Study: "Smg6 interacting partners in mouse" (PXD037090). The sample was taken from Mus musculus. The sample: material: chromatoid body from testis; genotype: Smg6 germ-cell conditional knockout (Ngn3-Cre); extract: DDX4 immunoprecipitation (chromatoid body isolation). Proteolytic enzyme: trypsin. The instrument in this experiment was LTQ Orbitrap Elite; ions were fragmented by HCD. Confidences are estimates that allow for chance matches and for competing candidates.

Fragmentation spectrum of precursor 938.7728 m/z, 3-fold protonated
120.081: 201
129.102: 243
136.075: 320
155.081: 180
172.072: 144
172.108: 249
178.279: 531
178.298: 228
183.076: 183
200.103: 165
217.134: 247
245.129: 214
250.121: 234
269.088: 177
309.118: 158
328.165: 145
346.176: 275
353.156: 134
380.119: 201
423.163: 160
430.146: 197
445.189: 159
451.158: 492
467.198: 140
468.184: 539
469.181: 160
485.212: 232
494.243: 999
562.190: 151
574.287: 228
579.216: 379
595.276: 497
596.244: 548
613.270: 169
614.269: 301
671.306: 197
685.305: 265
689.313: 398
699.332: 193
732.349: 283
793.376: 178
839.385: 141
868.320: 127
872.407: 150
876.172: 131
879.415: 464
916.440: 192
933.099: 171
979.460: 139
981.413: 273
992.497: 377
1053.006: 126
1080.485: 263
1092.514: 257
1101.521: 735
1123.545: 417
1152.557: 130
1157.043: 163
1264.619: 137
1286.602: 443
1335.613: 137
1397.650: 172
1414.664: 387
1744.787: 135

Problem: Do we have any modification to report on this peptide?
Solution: Negative.

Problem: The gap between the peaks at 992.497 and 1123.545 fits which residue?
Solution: Between the peaks lies a gap of 131.048, matching methionine (M), for which the residue mass is 131.040.

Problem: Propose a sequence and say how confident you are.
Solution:
1. QAGNNQPFTLDDVQYMIFHTPFCK, probability 99%

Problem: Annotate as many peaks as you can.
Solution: immonium F at 120.081; y1-H2O at 129.102; immonium Y at 136.075; int(GN) at 172.072; a2 at 172.108; b2-NH3 at 183.076; b2 at 200.103; int(PF-CO) at 217.134; int(PF) at 245.129; y2 at 250.121; int(PFT-H2O) at 328.165; int(PFT) at 346.176; b4-H2O at 353.156; int(TLDD) at 445.189; b5-H2O at 467.198; b5-NH3 at 468.184; b5 at 485.212; y4 at 494.243; int(PFTLD) at 574.287; b6-NH3 at 596.244; b6 at 613.270; int(PFTLDD) at 689.313; y11-NH3^2+ at 699.332; y6 at 732.349; b8-H2O at 839.385; y14^2+ at 872.407; y7 at 879.415; precursor-NH3^3+ at 933.099; y16^2+ at 979.460; y8 at 992.497; y17^2+ at 1053.006; y18-H2O^2+ at 1092.514; y18^2+ at 1101.521; y9 at 1123.545; y19-NH3^2+ at 1157.043; y10 at 1286.602; y11-NH3 at 1397.650; y11 at 1414.664

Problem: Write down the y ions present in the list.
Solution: y2, y4, y6, y7, y8, y9, y10, y11, y14, y16, y17 and y18.

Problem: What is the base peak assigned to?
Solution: Ion: y4. m/z: 494.243. Corresponds to the last 4 residues (PFCK), charge 1+.

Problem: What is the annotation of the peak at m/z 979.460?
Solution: The peak at m/z 979.460 comes from y16^2+, that is, the last 16 residues (TLDDVQYMIFHTPFCK), charge 2+.